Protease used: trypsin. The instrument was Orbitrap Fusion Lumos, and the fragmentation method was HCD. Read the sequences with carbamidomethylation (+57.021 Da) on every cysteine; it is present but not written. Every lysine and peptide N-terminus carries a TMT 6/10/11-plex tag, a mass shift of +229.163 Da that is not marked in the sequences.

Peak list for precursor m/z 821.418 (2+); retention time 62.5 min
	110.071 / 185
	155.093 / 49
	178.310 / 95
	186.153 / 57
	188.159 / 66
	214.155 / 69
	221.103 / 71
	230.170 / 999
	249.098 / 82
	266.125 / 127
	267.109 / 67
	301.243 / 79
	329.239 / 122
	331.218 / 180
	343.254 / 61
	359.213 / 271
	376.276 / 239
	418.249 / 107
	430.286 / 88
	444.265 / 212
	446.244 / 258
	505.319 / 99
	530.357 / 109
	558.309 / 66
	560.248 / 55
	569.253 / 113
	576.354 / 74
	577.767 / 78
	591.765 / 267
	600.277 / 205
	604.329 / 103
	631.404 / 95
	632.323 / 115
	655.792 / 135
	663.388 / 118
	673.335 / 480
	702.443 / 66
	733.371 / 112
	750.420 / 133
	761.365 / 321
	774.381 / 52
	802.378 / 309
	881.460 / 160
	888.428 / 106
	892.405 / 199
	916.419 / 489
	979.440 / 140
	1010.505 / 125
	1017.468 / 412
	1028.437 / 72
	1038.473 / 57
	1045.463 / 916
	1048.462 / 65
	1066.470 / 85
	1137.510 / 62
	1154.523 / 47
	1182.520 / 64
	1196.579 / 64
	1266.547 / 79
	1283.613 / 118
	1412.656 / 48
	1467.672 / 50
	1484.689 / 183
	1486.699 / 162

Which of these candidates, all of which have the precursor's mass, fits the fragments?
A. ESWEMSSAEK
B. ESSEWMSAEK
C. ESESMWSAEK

The answer is A.

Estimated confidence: 0.90
Assigned peaks:
whole tag: 230.170
a1: 331.218
b1: 359.213
y1: 376.276
a2: 418.249
b2: 446.244
y2: 505.319
y3: 576.354
a3: 604.329
b3: 632.323
y4: 663.388
a4: 733.371
y5: 750.420
b4: 761.365
y6: 881.460
b5: 892.405
b6: 979.440
y7: 1010.505
a7: 1038.473
b7-H2O: 1048.462
b7: 1066.470
b8: 1137.510
y8: 1196.579
b9: 1266.547
y9: 1283.613